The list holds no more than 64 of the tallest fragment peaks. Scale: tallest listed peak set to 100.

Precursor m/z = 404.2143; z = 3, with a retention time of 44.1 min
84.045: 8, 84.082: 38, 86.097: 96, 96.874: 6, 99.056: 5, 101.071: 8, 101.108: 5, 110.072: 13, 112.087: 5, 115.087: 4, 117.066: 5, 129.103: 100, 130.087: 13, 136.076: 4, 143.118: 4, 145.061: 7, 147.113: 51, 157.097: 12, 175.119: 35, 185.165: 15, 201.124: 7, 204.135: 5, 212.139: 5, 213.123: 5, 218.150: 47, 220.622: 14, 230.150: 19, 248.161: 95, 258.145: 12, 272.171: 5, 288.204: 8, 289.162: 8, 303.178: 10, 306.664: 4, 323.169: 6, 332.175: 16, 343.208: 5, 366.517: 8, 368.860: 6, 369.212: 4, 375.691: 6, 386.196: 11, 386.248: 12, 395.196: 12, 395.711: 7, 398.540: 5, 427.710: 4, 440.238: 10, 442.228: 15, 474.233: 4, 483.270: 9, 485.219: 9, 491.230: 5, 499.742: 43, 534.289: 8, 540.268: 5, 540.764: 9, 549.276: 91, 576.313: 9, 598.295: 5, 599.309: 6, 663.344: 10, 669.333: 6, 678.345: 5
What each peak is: 175.119 = y1 +R; 303.178 = y2 +Q; 440.238 = y3 +H; 220.622 = y3++; 306.664 = y5++ +TA; 442.228 = y7++ +RD; 499.742 = y8++ +D; 549.276 = y9++ +V; 366.517 = y9+++; 599.309 = b5; 491.230 = y8-NH3++; 540.268 = y9-H2O++; 540.764 = y9-NH3++; 185.165 = a2; 398.540 = precursor-NH3+++; 84.045 = imm(Q-NH3); 86.097 = imm(L/I); 101.071 = imm(Q); 110.072 = imm(H); 112.087 = imm(R-NH3)
Candidates, best first:
#1 IVDRDTAHQR 99%
Modified residues: none
Calculated mass: 1209.6214 Da
Precursor mass error: -0.3 ppm
Bonds covered: 7 of 9
Measured neutral mass: 1209.621 Da

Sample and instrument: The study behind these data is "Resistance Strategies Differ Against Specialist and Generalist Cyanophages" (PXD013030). The sample: organism: Synechococcus; treatment: cyanophage infection. Proteins were digested with trypsin. The measurements used Q Exactive as the mass spectrometer and HCD for fragmentation.